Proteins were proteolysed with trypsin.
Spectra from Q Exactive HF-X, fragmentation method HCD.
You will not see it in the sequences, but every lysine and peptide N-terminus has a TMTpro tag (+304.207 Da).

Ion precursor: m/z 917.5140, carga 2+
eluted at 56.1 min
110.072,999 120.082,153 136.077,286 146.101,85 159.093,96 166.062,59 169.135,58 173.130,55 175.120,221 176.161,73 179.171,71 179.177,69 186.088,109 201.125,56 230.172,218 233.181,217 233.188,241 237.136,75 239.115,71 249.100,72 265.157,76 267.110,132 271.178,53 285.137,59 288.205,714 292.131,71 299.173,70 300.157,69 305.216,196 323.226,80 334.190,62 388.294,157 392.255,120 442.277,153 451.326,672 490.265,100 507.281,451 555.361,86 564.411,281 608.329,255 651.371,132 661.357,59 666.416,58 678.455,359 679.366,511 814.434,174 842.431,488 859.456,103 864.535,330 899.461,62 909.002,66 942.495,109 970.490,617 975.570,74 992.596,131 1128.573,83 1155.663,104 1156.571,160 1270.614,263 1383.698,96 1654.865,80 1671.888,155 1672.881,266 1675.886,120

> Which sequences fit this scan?
SDTAYQWNLK (0.99)

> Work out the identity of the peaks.
136.077: Imm-Y
159.093: Imm-W
292.131: int(YQ)
305.216: intact tag
392.255: b1+
451.326: y1+
507.281: b2+
564.411: y2+
608.329: b3+
651.371: a4+
661.357: b4-H2O+
678.455: y3+
679.366: b4+
814.434: a5+
842.431: b5+
864.535: y4+
909.002: prec-NH3++
942.495: a6+
970.490: b6+
975.570: y5-NH3+
992.596: y5+
1128.573: a7+
1155.663: y6+
1156.571: b7+
1270.614: b8+
1383.698: b9+

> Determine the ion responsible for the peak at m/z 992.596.
Peak at m/z 992.596, assigned y5+: the last 5 residues (QWNLK), charge 1+.

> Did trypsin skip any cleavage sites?
The peptide contains none.

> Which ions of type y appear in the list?
y1, y2, y3, y4, y5 and y6.

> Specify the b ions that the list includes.
b1, b2, b3, b4, b5, b6, b7, b8 and b9.